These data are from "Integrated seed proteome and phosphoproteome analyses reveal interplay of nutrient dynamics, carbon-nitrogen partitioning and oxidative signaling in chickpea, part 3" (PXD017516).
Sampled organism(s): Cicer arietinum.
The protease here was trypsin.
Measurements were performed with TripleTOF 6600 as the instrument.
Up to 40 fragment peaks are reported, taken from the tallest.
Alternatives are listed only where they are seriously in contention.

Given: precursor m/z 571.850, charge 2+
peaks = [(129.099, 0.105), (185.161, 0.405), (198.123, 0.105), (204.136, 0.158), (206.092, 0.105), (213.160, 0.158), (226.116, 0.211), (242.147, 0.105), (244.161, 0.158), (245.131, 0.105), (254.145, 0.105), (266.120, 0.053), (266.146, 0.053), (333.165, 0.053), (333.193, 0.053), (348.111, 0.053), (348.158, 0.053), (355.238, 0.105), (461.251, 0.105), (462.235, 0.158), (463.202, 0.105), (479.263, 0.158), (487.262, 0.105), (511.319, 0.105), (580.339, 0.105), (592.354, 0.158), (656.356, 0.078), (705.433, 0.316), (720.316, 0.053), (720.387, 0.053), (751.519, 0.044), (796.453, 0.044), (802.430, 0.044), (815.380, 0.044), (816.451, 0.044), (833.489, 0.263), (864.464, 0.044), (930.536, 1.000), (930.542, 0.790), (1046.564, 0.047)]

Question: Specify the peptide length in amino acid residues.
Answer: Length: 10 residues.

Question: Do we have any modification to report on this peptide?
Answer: Nope.

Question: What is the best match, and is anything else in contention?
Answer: IVPQLIQFGK
Chance of being right: 99%
Next best: n/a

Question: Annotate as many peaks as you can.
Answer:
  204.14 y2
  213.16 b2
  333.19 y3-H2O
  355.24 int. QLI
  461.25 y4-H2O
  462.24 y4-NH3
  479.26 y4
  592.35 y5
  705.43 y6
  833.49 y7
  930.54 y8

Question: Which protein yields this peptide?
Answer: Protease Do-like 8, chloroplastic (LOC101514404, A0A1S2XHD3), residues 337 to 346.

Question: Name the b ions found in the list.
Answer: b2.